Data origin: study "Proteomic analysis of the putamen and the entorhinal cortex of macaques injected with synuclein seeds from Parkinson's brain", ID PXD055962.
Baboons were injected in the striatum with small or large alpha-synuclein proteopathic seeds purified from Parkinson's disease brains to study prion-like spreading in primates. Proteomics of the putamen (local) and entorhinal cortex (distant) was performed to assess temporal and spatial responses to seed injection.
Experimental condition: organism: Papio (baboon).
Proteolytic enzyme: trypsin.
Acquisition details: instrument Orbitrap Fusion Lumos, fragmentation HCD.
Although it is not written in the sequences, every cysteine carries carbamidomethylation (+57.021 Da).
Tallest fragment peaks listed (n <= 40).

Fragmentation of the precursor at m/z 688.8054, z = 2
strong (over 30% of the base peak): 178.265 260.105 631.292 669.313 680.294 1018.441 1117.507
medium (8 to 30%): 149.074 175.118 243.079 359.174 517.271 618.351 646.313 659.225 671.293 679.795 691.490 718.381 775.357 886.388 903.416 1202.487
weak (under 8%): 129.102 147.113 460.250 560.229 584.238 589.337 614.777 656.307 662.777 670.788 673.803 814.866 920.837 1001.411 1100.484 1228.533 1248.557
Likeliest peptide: MQVDQEEGGQQK, probability 99%
Mods: none | Intensity explained: 50% | Bonds covered: 8 of 11 | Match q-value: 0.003 | Protein: Heat shock 70 kDa protein 4L (HSPA4L, A0A096NPS1) | Location: 529-540
Peak assignments: y(1)-H2O 129.102, y(1) 147.113, b(2)-NH3 243.079, b(2) 260.105, b(3) 359.174, y(4) 460.250, y(5) 517.271, y(11)-NH3++ 614.777, y(6) 646.313, prec-H2O++ 679.795, prec-NH3++ 680.294, y(7) 775.357, y(8)-NH3 886.388, y(8) 903.416, y(9)-NH3 1001.411, y(9) 1018.441, y(10)-NH3 1100.484, y(10) 1117.507, y(11)-NH3 1228.533